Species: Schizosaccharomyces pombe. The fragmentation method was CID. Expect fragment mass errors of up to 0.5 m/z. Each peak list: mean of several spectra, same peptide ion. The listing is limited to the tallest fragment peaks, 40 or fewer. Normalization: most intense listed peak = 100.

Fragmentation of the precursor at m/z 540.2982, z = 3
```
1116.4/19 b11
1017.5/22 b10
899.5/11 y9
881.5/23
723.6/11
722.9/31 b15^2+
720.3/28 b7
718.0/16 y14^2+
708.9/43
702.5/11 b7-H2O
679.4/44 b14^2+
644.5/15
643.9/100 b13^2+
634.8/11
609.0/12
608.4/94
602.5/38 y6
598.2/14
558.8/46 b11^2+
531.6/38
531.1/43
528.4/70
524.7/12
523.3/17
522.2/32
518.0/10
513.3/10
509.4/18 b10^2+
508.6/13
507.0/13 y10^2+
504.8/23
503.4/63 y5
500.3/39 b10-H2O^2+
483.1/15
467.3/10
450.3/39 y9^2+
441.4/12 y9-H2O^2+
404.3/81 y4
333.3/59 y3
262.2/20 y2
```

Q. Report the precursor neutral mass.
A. 1617.873 Da. Working: subtract the proton mass 1.00728 from the m/z, then multiply by 3.

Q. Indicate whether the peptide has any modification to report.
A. Negative.

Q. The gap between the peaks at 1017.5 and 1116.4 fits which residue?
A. The gap is 98.9, which matches valine (V), residue mass 99.1.

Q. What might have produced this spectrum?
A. ALGYDSIPTVVVAASR
Probability correct: 99%

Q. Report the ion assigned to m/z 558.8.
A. The peak at m/z 558.8 comes from b11^2+, that is, the first 11 residues (ALGYDSIPTVV), charge 2+.